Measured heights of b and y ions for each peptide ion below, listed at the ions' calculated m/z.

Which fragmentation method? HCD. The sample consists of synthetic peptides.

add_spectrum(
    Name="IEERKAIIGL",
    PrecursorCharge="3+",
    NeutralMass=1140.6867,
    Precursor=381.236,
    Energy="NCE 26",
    mz=np.array([132.102, 189.123, 243.134, 302.207, 420.751, 450.287, 477.293, 505.803, 514.809, 656.373, 727.410, 840.494]),
    intensity=np.array([100.0, 39.0, 16.2, 4.0, 20.3, 13.5, 5.3, 27.7, 73.7, 4.3, 28.0, 32.7]),
    ion=["y_1", "y_2", "b_2", "y_3", "b_7^2", "y_8^2", "b_8^2", "b_9^2", "y_9^2", "b_5", "b_6", "b_7"]
)

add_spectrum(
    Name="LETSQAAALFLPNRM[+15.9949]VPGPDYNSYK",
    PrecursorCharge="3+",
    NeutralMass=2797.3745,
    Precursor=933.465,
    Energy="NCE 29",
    mz=np.array([147.113, 243.134, 344.182, 674.314, 701.346, 721.840, 772.384, 827.388, 883.930, 957.464, 1014.006, 1040.468, 1049.525, 1085.043, 1120.562, 1184.591, 1228.107, 1278.631]),
    intensity=np.array([20.4, 91.6, 34.3, 25.0, 13.4, 14.3, 21.3, 99.4, 33.5, 86.5, 43.9, 74.4, 63.4, 100.0, 85.6, 22.8, 27.2, 51.4]),
    ion=["y_1", "b_2", "b_3", "y_5", "b_7", "y_12^2", "b_8", "y_14^2", "y_15^2", "y_16^2", "y_17^2", "y_9", "y_18^2", "y_19^2", "y_20^2", "y_21^2", "y_22^2", "y_23^2"]
)

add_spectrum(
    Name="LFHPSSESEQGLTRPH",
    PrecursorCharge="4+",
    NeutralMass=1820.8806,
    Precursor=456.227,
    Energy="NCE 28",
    mz=np.array([156.077, 253.130, 255.643, 261.160, 291.655, 312.185, 335.171, 340.696, 342.177, 398.219, 399.693, 404.725, 409.231, 443.209, 443.213, 469.246, 475.564, 507.730, 510.278, 512.762, 521.250, 570.273, 577.283, 582.303, 600.270, 620.799, 623.362, 664.315, 669.336, 680.384, 712.842, 781.371, 798.378, 808.442, 885.410, 937.485, 1014.453, 1024.517]),
    intensity=np.array([41.4, 28.4, 7.8, 3.6, 8.2, 9.1, 2.3, 28.8, 6.4, 62.0, 7.3, 25.9, 19.1, 7.6, 7.6, 10.1, 9.3, 6.4, 100.0, 48.0, 6.0, 19.0, 6.3, 8.3, 3.6, 11.8, 26.8, 6.1, 15.7, 97.4, 76.6, 3.2, 14.6, 19.9, 9.1, 2.0, 2.8, 4.0]),
    ion=["y_1", "y_2", "y_4^2", "b_2", "b_5^2", "y_5^2", "b_6^2", "y_6^2", "y_9^3", "b_3", "b_7^2", "y_7^2", "y_3", "b_8^2", "y_12^3", "y_8^2", "y_13^3", "b_9^2", "y_4", "y_9^2", "y_14^3", "y_15^3", "y_10^2", "b_5", "b_11^2", "y_11^2", "y_5", "y_12^2", "b_6", "y_6", "y_13^2", "y_14^2", "b_7", "y_7", "b_8", "y_8", "b_9", "y_9"]
)

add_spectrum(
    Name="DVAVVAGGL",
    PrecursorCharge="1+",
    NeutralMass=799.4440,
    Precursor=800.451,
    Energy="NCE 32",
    mz=np.array([132.102, 189.123, 215.103, 246.145, 286.140, 317.182, 385.208, 416.250, 484.277, 515.319, 555.314, 586.356, 612.335, 669.357]),
    intensity=np.array([2.5, 3.6, 20.0, 9.0, 100.0, 8.1, 90.8, 8.1, 18.2, 1.8, 3.3, 0.7, 2.1, 1.1]),
    ion=["y_1", "y_2", "b_2", "y_3", "b_3", "y_4", "b_4", "y_5", "b_5", "y_6", "b_6", "y_7", "b_7", "b_8"]
)

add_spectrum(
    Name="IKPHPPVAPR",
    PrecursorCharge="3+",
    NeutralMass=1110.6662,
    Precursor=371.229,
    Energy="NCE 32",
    mz=np.array([175.119, 238.653, 242.186, 270.169, 272.172, 287.179, 318.695, 343.209, 387.224, 435.751, 442.277, 476.298, 499.798, 539.330, 636.383, 773.442, 870.494]),
    intensity=np.array([1.9, 0.2, 0.9, 16.6, 3.4, 0.2, 37.2, 6.0, 6.7, 2.3, 7.2, 1.9, 2.0, 35.6, 100.0, 3.9, 1.1]),
    ion=["y_1", "b_4^2", "b_2", "y_5^2", "y_2", "b_5^2", "y_6^2", "y_3", "y_7^2", "y_8^2", "y_4", "b_4", "y_9^2", "y_5", "y_6", "y_7", "y_8"]
)

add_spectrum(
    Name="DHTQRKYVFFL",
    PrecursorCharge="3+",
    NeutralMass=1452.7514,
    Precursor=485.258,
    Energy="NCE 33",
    mz=np.array([132.102, 253.093, 279.170, 354.141, 383.701, 465.233, 482.199, 514.767, 588.301, 601.340, 638.300, 661.836, 766.395, 929.459, 1028.527, 1175.596]),
    intensity=np.array([96.2, 100.0, 34.4, 11.2, 4.1, 15.3, 1.4, 22.0, 38.5, 2.5, 2.6, 10.7, 1.1, 1.6, 1.7, 0.7]),
    ion=["y_1", "b_2", "y_2", "b_3", "b_6^2", "b_7^2", "b_4", "b_8^2", "b_9^2", "y_9^2", "b_5", "b_10^2", "b_6", "b_7", "b_8", "b_9"]
)

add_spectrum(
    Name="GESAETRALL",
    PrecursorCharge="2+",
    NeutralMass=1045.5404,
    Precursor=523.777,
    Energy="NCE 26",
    mz=np.array([132.102, 187.071, 245.186, 274.103, 316.223, 345.140, 351.711, 366.170, 387.229, 401.688, 430.745, 458.230, 472.324, 474.183, 495.267, 573.372, 575.231, 702.414, 731.332, 773.452, 802.369, 860.484, 915.453]),
    intensity=np.array([36.0, 83.8, 14.5, 27.9, 1.8, 8.3, 4.6, 3.7, 2.3, 14.3, 19.8, 17.2, 13.3, 5.2, 1.9, 59.1, 1.2, 85.8, 9.3, 44.1, 33.9, 100.0, 28.1]),
    ion=["y_1", "b_2", "y_2", "b_3", "y_3", "b_4", "y_6^2", "b_7^2", "y_7^2", "b_8^2", "y_8^2", "b_9^2", "y_4", "b_5", "y_9^2", "y_5", "b_6", "y_6", "b_7", "y_7", "b_8", "y_8", "b_9"]
)

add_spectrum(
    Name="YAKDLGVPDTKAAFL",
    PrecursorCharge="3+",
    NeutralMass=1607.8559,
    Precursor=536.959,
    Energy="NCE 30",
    mz=np.array([132.102, 235.108, 279.170, 324.671, 350.207, 363.203, 374.205, 422.732, 431.737, 478.230, 549.340, 591.314, 630.335, 648.335, 650.387, 665.854, 687.885, 747.404, 765.414, 844.456, 862.467]),
    intensity=np.array([12.8, 2.0, 8.2, 1.4, 0.3, 2.1, 1.1, 7.9, 100.0, 4.9, 2.3, 2.8, 2.1, 34.2, 11.5, 0.8, 0.5, 29.3, 12.0, 1.9, 19.8]),
    ion=["y_1", "b_2", "y_2", "b_6^2", "y_3", "b_3", "b_7^2", "b_8^2", "y_8^2", "b_4", "y_5", "b_5", "b_12^2", "b_6", "y_6", "b_13^2", "y_13^2", "b_7", "y_7", "b_8", "y_8"]
)